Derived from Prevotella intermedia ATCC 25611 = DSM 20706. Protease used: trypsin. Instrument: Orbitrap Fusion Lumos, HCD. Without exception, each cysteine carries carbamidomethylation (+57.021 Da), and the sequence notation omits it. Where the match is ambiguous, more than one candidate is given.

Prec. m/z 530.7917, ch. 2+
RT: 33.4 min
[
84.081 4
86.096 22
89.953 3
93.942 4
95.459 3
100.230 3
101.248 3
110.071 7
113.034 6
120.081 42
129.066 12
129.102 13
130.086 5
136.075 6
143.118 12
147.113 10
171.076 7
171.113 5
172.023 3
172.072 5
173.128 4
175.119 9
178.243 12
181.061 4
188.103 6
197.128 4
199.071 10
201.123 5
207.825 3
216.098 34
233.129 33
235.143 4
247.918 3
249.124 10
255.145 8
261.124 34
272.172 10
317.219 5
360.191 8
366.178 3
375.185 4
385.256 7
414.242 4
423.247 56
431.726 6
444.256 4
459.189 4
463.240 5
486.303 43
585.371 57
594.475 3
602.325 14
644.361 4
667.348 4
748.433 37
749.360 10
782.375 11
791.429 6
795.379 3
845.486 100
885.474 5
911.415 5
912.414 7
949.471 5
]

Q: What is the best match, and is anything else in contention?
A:
#1 TNPYVTLPR (confident)

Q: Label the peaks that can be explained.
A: 86.10 immonium L/I | 136.08 immonium Y | 173.13 int(VT-CO) | 175.12 y1 | 188.10 a2 | 199.07 b2-NH3 | 201.12 int(VT) | 216.10 b2 | 233.13 int(PY-CO) | 235.14 y4-NH3++ | 255.15 y2-NH3 | 261.12 int(PY) | 272.17 y2 | 360.19 int(PYV) | 385.26 y3 | 414.24 y7-H2O++ | 423.25 y7++ | 459.19 b4-NH3 | 486.30 y4 | 585.37 y5 | 748.43 y6 | 845.49 y7

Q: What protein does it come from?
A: Peptidase M6 (CUB97_03000, A0A2M8M7Z6), residues 339 to 347 (shared; other genes: 13).

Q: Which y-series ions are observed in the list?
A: y1, y2, y3, y4, y5, y6 and y7.